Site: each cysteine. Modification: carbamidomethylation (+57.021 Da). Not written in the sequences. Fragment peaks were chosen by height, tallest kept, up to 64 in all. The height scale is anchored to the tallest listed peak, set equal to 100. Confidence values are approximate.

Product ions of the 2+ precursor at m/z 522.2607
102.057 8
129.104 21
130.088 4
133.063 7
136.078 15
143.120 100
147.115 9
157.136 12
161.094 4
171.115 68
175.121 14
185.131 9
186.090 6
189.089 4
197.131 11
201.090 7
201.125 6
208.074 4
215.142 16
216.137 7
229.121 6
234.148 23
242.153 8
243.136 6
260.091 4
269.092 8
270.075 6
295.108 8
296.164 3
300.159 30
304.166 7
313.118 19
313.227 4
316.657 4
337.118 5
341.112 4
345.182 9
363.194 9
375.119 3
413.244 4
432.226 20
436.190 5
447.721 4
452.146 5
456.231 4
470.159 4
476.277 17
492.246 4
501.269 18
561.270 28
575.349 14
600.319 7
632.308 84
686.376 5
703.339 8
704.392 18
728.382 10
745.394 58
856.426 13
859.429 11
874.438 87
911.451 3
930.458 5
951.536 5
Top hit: D[Dehydrated]NGAEVIESK
Match confidence: outside chance
Marked peaks: 102.057 (immonium E), 129.104 (y1-H2O), 130.088 (y1-NH3), 147.115 (y1), 216.137 (y2-H2O), 234.148 (y2), 269.092 (b3), 345.182 (y3-H2O), 363.194 (y3), 452.146 (b5-NH3), 476.277 (y4), 575.349 (y5), 686.376 (y6-H2O), 704.392 (y6)

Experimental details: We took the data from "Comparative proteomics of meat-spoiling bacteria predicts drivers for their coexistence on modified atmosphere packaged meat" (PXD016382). Conditions of this sample: material: bacterial cells; medium: meat simulation medium; time: exponential growth phase. The peptides result from digestion with trypsin. MS instrument: Q Exactive HF-X | fragmentation: HCD.